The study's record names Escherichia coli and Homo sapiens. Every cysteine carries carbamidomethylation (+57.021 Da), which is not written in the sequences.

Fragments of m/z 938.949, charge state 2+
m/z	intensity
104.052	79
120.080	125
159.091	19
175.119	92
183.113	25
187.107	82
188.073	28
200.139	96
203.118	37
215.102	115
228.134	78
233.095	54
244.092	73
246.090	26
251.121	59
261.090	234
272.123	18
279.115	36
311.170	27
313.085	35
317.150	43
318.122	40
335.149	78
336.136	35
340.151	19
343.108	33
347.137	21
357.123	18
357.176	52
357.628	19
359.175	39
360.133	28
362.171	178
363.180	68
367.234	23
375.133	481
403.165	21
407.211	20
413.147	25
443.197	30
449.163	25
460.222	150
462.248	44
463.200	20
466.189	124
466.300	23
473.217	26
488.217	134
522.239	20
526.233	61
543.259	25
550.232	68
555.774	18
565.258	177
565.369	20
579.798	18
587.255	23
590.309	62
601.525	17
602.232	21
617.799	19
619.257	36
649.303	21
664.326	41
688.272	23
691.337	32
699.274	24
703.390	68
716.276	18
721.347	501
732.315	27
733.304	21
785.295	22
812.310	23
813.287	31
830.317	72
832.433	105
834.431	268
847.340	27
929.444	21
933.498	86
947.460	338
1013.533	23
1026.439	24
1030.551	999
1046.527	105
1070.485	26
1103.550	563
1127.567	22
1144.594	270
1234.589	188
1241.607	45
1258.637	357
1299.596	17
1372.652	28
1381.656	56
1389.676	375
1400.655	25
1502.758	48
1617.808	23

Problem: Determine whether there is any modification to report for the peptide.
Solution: No modifications to list.

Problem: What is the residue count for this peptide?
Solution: A total of 16 residues.

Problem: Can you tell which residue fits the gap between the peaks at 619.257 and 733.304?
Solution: The residue mass of asparagine (N) is 114.043, which matches the gap of 114.047.

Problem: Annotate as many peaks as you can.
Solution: 175.119: y1 +R | 335.149: y2 +C | 466.189: y3 +M | 565.258: y4 +V | 664.326: y5 +V | 721.347: y6 +G | 834.431: y7 +I | 933.498: y8 +V | 1030.551: y9 +P | 1144.594: y10 +N | 1258.637: y11 +N | 1389.676: y12 +M | 1502.758: y13 +I | 261.090: b2 +ME | 375.133: b3 +N | 488.217: b4 +I | 619.257: b5 +M | 733.304: b6 +N | 847.340: b7 +N | 318.122: y2-NH3 | 449.163: y3-NH3 | 1013.533: y9-NH3 | 1127.567: y10-NH3 | 1241.607: y11-NH3 | 1372.652: y12-NH3 | 357.123: b3-H2O | 602.232: b5-NH3 | 716.276: b6-NH3 | 830.317: b7-NH3 | 1026.439: b9-NH3 | 233.095: a2 | 347.137: a3 | 460.222: a4 | 200.139: int(NI-CO) | 228.134: int(NI) | 244.092: int(EN) | 246.090: int(MN) | 311.170: int(NPV) | 357.176: int(ENI) | 359.175: int(NIM) | 360.133: int(MNN) | 367.234: int(PVIG) | 466.300: int(PVIGV) | 473.217: int(NIMN) | 565.369: int(PVIGVV) | 104.052: imm(M)

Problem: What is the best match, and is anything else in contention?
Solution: MENIMNNPVIGVVMCR (prob. 0.99)

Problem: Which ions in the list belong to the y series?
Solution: y1, y2, y3, y4, y5, y6, y7, y8, y9, y10, y11, y12 and y13.